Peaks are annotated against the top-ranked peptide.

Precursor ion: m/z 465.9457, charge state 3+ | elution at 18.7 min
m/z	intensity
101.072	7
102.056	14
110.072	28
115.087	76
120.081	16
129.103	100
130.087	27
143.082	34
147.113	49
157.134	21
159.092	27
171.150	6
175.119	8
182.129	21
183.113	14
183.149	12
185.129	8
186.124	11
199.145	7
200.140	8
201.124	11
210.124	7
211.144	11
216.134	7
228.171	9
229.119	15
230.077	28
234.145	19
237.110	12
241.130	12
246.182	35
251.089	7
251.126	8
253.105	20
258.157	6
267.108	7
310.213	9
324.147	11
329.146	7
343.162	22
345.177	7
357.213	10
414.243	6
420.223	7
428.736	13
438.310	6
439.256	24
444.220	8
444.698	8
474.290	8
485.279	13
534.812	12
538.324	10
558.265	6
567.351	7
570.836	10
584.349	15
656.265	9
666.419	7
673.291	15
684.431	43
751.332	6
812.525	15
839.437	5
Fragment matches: {"y(1)-H2O": 129.103, "a(2)": 115.087, "y(1)": 147.113, "y(6)": 684.431, "y(2)": 246.182, "b(2)": 143.082, "y(1)-NH3": 130.087, "int PIVE": 439.256, "int IDN": 343.162, "y(7)": 812.525, "imm E": 102.056, "y(10)^2": 570.836, "y(3)-H2O": 357.213, "int PIVEV": 538.324, "a(3)": 228.171, "int PIV": 310.213, "y(4)": 474.290, "int DNV": 329.146, "y(6)-H2O": 666.419, "int VKPI": 438.310}
Best candidate: AAIDNVKPIVEVK
Assignment confidence: 0.99
Molecular formula: C63H110N16O19
Calculated monoisotopic mass: 1394.8133 Da
Mass error: +1.4 ppm
Backbone bonds with an ion: 7 of 12
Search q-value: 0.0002
Source protein: Small ribosomal subunit protein uS7 (rpsG, A0A0K2G9L3)
Protein positions: 64-76
Species: Nitrospira moscoviensis
Order not fixed by the main ion series: D4-V6, P8-I9, V10-E11
Looks chimeric with: TREGNDLWHEMQESK, 4+, precursor 465.72. Ions: y(2) 234.145, b(2) 258.157, b(4) 444.220, b(5) 558.265, b(6) 673.291, y(6) 751.332

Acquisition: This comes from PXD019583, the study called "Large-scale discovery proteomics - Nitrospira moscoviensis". This one is from Nitrospira moscoviensis. Conditions of this sample: strain: M-1; genome: NZ_CP011801.1; material: cells; medium: NOB mineral salts medium with nitrite; setting: membrane bioreactor, steady state; extract: membrane protein fraction (DDM solubilised). The protease used was trypsin. MS used: Q Exactive.